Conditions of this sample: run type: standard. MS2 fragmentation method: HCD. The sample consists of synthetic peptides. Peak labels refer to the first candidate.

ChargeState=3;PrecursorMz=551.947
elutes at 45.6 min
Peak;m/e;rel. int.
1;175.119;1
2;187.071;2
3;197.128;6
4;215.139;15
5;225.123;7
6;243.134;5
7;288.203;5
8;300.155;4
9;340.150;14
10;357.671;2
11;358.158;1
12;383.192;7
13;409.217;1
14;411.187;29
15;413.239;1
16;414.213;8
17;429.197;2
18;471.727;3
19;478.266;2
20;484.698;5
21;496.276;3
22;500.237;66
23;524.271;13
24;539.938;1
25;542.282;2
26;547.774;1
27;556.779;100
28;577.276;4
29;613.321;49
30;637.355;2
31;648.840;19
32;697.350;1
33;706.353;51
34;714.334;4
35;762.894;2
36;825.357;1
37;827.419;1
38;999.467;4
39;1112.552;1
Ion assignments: 175.12 y1, 288.20 y2, 577.28 y4, 714.33 y5, 357.67 y5 2+, 414.21 y6 2+, 471.73 y7 2+, 999.47 y8, 500.24 y8 2+, 1112.55 y9, 556.78 y9 2+, 613.32 y10 2+, 648.84 y11 2+, 706.35 y12 2+, 762.89 y13 2+, 243.13 b2, 358.16 b3, 429.20 b4, 542.28 b5, 827.42 b8, 547.77 y9-H2O 2+, 697.35 y12-H2O 2+, 225.12 b2-H2O, 340.15 b3-H2O, 411.19 b4-H2O, 524.27 b5-H2O, 637.36 b6-H2O, 215.14 a2, 187.07 int(DA), 300.16 int(LDA), 413.24 int(LDAL)
Best hit: ELDALLGDLHC[Carbamidomethyl]EIR - 99%
PTMs: carbamidomethylation on C11; Elemental formula: C70H116N20O24S; Matched intensity: 94%; Order taken from the database: C11-E12